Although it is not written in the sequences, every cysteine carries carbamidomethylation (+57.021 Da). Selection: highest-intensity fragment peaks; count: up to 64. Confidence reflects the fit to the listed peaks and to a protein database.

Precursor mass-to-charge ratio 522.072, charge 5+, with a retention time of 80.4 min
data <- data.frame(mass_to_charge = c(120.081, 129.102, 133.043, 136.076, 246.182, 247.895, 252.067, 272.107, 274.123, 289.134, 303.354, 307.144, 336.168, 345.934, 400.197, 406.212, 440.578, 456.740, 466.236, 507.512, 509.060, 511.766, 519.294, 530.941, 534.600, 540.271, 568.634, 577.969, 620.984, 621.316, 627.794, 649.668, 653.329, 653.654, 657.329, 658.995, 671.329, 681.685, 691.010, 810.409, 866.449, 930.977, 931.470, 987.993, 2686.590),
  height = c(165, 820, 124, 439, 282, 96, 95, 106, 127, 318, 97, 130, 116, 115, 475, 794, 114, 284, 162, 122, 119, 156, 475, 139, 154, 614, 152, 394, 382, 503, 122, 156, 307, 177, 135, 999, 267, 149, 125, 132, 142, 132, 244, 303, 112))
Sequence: DRVYHQLMGHRPQLENLLCKV (99%)
PTMs: only the fixed ones; Matched intensity: 64%; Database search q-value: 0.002; Order not shown by the fragments: D1-H5, M8-Q13, K20-V21
Fragment assignments: 133.043 [C(cam) immonium], 136.076 [Y immonium], 246.182 [y2], 274.123 [int LC], 289.134 [int CK], 336.168 [b5 2+], 400.197 [b6 2+], 406.212 [y3], 456.740 [b7 2+], 519.294 [y4], 540.271 [b13 3+], 577.969 [b14 3+], 620.984 [b15 3+], 621.316 [b15 3+ iso1], 658.995 [b16 3+], 671.329 [b5], 866.449 [b14 2+], 930.977 [b15 2+], 931.470 [b15 2+ iso1], 987.993 [b16 2+]

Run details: Proteins were proteolysed with Asp-N. Instrument = Orbitrap Exploris 480; fragmentation = HCD.